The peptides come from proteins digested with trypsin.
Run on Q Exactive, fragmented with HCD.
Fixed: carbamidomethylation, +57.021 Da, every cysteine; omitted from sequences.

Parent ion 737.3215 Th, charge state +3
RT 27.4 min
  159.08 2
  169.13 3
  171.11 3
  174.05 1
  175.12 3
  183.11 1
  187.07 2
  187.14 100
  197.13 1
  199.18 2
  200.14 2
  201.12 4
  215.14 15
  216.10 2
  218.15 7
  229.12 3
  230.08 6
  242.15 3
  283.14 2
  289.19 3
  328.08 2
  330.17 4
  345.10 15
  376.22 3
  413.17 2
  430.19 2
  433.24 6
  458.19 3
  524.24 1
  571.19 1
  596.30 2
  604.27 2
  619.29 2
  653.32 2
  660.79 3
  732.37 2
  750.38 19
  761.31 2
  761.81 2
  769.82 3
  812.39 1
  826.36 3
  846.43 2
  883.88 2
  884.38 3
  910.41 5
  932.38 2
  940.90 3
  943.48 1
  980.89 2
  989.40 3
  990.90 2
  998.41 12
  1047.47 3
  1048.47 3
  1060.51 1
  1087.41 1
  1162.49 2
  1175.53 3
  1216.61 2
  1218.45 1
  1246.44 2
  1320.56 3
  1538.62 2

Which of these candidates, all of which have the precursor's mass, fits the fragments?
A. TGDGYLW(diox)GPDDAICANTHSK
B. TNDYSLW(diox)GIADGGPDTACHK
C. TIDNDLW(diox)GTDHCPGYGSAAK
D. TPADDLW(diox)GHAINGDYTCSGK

C

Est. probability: 0.90
Peak annotations: y2+ at 218.15, y3+ at 289.19, y4+ at 376.22, y5+ at 433.24, y6+ at 596.30, y7+ at 653.32, y8+ at 750.38, y9+ at 910.41, y10+ at 1047.47, y10++ at 524.24, y11+ at 1162.49, y13+ at 1320.56, y13++ at 660.79, y14+ at 1538.62, y14++ at 769.82, y15++ at 826.36, y16++ at 883.88, y17++ at 940.90, y18++ at 998.41, b2+ at 215.14, b3+ at 330.17, b9+ at 1048.47, y2-H2O+ at 200.14, y2-NH3+ at 201.12, y8-H2O+ at 732.37, y14-NH3++ at 761.31, y17-NH3++ at 932.38, y18-H2O++ at 989.40, b2-H2O+ at 197.13, a2+ at 187.14, internal-GT at 159.08, internal-GSA at 216.10, internal-ID at 229.12, internal-DN at 230.08, internal-DND at 345.10, internal-IDND at 458.19, y14-NH3++ M+1 at 761.81, y16++ M+1 at 884.38